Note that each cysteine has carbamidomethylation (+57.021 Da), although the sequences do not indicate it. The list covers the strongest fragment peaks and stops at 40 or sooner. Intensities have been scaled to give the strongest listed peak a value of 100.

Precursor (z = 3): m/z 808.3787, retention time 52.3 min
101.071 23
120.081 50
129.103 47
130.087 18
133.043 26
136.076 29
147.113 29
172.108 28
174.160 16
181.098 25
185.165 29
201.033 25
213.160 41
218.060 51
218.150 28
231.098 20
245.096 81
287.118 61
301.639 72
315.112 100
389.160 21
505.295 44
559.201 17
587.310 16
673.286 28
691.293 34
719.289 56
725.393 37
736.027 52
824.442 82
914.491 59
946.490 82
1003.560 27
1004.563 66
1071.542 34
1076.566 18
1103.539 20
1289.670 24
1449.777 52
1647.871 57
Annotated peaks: y1 +K at 147.11, y2 +A at 218.15, y8(2+) at 505.30, y12 at 1449.78, y12(2+) at 725.39, y14 +PT at 1647.87, y14(2+) at 824.44, y16(2+) +PM[Oxidation] at 946.49, y19(2+) +PGC at 1103.54, y19(3+) at 736.03, b2 +GC at 218.06, b3 +P at 315.11, y1-18 at 129.10, y1-17 at 130.09, y16-64(2+) at 914.49, y19-64(2+) at 1071.54, a3 at 287.12, internal PM[Oxidation] at 245.10, internal PGCPM[Oxidation] at 559.20, imm(F) at 120.08, imm(C(cam)) at 133.04
ID: GCPGCPM[Oxidation]PTPLDDFRFLEVAK
Estimated confidence: strong
Competing matches: none close
Theoretical neutral mass: 2422.1120 Da
Share of listed intensity explained: 63%
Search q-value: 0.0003
From protein: Fetuin-B (fetub.L, A0A1L8GA27)
Position in protein: 147-167
Organism: Xenopus laevis
Observed mass: 2422.114 Da

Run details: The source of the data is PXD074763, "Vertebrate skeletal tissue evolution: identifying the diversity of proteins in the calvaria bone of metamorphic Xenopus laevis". The sample analysed here came from Xenopus laevis. Sample conditions: material: calvaria bone (frontoparietal); time: stage NF60 (metamorphic tadpole). Digestion: trypsin. The instrument was Q Exactive HF-X, and the fragmentation method was HCD.